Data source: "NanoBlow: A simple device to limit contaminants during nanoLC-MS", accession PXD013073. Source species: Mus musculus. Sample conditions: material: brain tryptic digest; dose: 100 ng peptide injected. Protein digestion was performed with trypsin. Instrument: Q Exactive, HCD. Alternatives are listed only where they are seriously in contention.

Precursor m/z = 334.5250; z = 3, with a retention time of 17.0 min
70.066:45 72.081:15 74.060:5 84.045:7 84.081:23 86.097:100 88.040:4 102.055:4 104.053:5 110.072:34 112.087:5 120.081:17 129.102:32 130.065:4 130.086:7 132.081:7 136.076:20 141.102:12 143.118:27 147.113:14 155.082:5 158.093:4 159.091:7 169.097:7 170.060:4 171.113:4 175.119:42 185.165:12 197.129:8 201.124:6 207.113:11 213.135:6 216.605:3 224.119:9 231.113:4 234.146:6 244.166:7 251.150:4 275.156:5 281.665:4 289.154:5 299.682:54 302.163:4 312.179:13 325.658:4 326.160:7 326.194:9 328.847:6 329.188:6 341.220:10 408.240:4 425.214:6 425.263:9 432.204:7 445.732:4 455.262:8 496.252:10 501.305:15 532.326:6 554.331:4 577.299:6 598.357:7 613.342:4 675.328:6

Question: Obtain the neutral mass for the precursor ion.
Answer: Evaluating 3 × (m/z − 1.00728) gives 1000.553 Da.

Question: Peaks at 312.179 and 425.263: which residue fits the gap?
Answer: Peak-to-peak difference 113.084; matches leucine or isoleucine (L/I), residue mass 113.084.

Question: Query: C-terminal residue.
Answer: That is arginine (R).

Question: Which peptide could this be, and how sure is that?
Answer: WRPHLHR, confident

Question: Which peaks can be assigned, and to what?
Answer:
imm(P) 70.066
imm(L/I) 86.097
imm(H) 110.072
imm(R-NH3) 112.087
y1-NH3+ 158.093
imm(W) 159.091
y1+ 175.119
y3++ 213.135
y4++ 281.665
b4++ 289.154
y2+ 312.179
b2-NH3+ 326.160
precursor-NH3+++ 328.847
y6++ 408.240
y3+ 425.263
b4+ 577.299

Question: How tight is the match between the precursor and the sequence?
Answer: The mass error is +6.4 ppm, as the calculated m/z is 334.5229.

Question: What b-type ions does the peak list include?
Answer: b4.

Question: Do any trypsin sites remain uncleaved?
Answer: No site was missed.